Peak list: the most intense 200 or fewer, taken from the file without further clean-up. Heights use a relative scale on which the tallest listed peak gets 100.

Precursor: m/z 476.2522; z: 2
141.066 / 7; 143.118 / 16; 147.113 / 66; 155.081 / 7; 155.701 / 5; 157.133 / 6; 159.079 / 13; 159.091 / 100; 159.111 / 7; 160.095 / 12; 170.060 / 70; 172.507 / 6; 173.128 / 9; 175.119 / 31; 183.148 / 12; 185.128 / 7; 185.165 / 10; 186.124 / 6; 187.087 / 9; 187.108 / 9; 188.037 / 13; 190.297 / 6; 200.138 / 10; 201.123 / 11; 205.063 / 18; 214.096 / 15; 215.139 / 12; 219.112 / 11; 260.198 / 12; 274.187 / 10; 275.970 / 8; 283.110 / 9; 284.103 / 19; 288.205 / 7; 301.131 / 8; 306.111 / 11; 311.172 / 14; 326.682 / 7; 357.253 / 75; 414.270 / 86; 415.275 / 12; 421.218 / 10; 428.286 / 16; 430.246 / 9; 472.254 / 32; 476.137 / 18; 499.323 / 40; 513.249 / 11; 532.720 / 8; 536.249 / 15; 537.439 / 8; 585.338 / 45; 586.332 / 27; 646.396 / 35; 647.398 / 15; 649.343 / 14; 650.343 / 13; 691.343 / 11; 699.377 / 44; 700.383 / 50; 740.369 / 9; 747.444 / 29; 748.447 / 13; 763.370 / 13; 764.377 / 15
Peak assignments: 147.113 is y1; 260.198 is y2; 357.253 is y3; 428.286 is y4; 499.323 is y5; 646.396 is y6; 747.444 is y7; 205.063 is b2; 306.111 is b3; 141.066 is b2-CH4SO; 647.398 is y6 13C; 748.447 is y7 13C
Sequence: GM[+15.9949]TFAAPIK (0.99)
Theoretical neutral mass: 950.4895 Da
Mass error: +0.3 ppm
Share of listed intensity explained: 26%
Cleavages seen: 7 of 8
Protein match: DNA-directed RNA polymerase subunit beta (rpoB, Q6MJ09)
Residues: 105-113
Taxon: Bdellovibrio bacteriovorus
Neutral mass: 950.490 Da
Order not fixed by the main ion series: G1-M2

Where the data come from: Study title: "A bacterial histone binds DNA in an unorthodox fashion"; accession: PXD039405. Sample conditions: organism: Bdellovibrio bacteriovorus; material: cells; extract: whole cell extract; method: Q Exactive, HCD, 120 min gradient. Enzyme: trypsin. The fragments were produced by HCD.